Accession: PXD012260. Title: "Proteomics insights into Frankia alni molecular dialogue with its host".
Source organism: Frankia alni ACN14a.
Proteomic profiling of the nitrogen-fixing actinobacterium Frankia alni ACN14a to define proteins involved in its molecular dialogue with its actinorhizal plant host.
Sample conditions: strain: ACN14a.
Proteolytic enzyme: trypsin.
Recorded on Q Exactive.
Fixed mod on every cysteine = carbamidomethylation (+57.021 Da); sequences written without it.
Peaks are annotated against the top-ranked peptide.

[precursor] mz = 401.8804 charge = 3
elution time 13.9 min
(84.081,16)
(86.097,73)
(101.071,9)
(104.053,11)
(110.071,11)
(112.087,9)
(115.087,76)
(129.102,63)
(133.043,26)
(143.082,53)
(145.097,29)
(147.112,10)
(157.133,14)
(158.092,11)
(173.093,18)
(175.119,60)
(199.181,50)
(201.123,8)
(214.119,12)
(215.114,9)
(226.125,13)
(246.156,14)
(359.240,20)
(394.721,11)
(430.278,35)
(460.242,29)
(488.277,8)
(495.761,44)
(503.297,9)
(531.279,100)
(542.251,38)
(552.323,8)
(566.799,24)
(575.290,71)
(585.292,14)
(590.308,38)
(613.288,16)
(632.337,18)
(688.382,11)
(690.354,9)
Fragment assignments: 531.279 = y9++; 115.087 = a2; 175.119 = y1; 143.082 = b2; 495.761 = y8++; 460.242 = y7++; 566.799 = y10++; 214.119 = b3; 104.053 = imm M; 158.092 = y1-NH3; 394.721 = y6++; 112.087 = imm R-NH3; 101.071 = imm Q
Assignment: AAAAMQETVRR 0.99
Formula: C48H86N18O16S; Theoretical neutral mass: 1202.6190 Da; Explained intensity: 41%; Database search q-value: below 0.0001; Observed mass: 1202.619 Da
Another precursor seems to contribute: RPACGACALAR (3+), giving 246.156 = y2; 359.240 = y3; 430.278 = y4; 542.251 = b5; 590.308 = y5; 613.288 = b6